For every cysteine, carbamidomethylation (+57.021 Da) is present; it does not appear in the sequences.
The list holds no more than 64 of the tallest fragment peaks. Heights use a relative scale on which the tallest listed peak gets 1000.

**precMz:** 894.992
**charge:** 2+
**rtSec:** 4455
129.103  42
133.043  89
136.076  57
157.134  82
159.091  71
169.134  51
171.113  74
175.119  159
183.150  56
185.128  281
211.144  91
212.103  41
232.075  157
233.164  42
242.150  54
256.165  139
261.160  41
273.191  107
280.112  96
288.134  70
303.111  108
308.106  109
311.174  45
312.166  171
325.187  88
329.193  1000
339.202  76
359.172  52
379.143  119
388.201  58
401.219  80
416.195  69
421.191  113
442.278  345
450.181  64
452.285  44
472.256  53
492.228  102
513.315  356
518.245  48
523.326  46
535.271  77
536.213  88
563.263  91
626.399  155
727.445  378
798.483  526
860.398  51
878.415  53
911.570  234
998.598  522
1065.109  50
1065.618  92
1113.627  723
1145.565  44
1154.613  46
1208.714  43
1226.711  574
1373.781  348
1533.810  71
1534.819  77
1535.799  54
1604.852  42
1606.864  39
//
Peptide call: LAACFLDSLATLALPGR
Confidence in the match: near certain, 99%
Calculated mass: 1787.9604 Da; Share of listed intensity explained: 86%; Bond coverage: 14 of 16; Observed mass: 1787.969 Da
Matched peaks:
133.043,imm(C(cam))
157.134,a2
175.119,y1
183.150,int. LP-CO
185.128,b2
211.144,int. LP
232.075,int. AC
233.164,int. FL-CO
256.165,b3
261.160,int. FL
280.112,int. CF-CO
303.111,int. AAC
308.106,int. CF
312.166,y3-NH3
329.193,y3
339.202,int. ALPG
379.143,int. ACF
388.201,a4
416.195,b4
421.191,int. CFL
442.278,y4
450.181,int. AACF
492.228,int. ACFL
513.315,y5
535.271,a5
536.213,int. CFLD
563.263,b5
626.399,y6
727.445,y7
798.483,y8
860.398,b8-H2O
878.415,b8
911.570,y9
998.598,y10
1113.627,y11
1145.565,b11-H2O
1226.711,y12
1373.781,y13
1533.810,y14
1534.819,y14 13C
1604.852,y15

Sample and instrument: For digestion, trypsin was used. Acquired on Q Exactive HF with HCD.